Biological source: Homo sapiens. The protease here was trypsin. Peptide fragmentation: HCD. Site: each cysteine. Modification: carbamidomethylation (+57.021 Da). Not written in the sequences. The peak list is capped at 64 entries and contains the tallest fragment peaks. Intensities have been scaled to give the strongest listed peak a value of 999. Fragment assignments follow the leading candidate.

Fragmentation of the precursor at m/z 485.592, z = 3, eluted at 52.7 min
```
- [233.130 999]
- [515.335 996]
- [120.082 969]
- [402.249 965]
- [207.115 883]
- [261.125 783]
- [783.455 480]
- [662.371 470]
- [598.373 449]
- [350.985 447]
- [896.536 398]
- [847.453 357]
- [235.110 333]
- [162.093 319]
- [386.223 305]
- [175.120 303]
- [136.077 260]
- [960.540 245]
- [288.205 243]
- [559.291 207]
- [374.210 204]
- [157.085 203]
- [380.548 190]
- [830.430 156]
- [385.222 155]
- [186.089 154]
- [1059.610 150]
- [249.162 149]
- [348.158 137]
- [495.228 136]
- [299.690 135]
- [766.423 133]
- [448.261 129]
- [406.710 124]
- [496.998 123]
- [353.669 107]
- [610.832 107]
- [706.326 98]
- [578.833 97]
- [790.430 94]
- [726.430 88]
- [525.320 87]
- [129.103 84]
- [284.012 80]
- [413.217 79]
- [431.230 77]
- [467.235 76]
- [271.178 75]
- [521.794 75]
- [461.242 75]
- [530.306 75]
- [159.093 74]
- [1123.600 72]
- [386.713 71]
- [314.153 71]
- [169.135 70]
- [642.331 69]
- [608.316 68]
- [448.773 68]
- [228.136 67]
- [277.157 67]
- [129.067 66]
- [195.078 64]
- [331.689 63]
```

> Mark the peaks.
120.082 -> imm. F | 136.077 -> imm. Y | 175.120 -> y(1) | 186.089 -> int(GQ) | 207.115 -> a(2) | 228.136 -> int(IN) | 233.130 -> int(PY-CO) | 235.110 -> b(2) | 249.162 -> int(YL-CO) | 261.125 -> int(PY) | 271.178 -> y(2)-NH3 | 277.157 -> int(YL) | 288.205 -> y(2) | 299.690 -> y(5)-CH4SO^2 | 314.153 -> b(3)-H2O | 331.689 -> y(5)^2 | 348.158 -> int(SPY) | 374.210 -> int(PYL) | 385.222 -> y(3)-NH3 | 402.249 -> y(3) | 431.230 -> int(PYLG) | 461.242 -> int(SPYL) | 467.235 -> a(4) | 495.228 -> b(4) | 515.335 -> y(4) | 559.291 -> int(PYLGQ) | 578.833 -> y(10)-CH4SO^2 | 598.373 -> y(5)-CH4SO | 608.316 -> b(5) | 610.832 -> y(10)^2 | 662.371 -> y(5) | 706.326 -> int(PYLGQM[Oxidation]) | 726.430 -> y(6)-CH4SO | 783.455 -> y(7)-CH4SO | 790.430 -> y(6) | 830.430 -> y(7)-NH3 | 847.453 -> y(7) | 896.536 -> y(8)-CH4SO | 960.540 -> y(8) | 1059.610 -> y(9)-CH4SO | 1123.600 -> y(9)

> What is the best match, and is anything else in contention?
FSPYLGQM[Oxidation]INLR
ID confidence: 99%

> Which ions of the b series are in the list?
b2, b4 and b5.

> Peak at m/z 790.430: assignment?
The peak at m/z 790.430 is assigned to y(6), which represents the last 6 residues (QMINLR), charge 1+.

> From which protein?
Melanoma antigen preferentially expressed in tumors (PRAME, P78395), residues 252 to 263.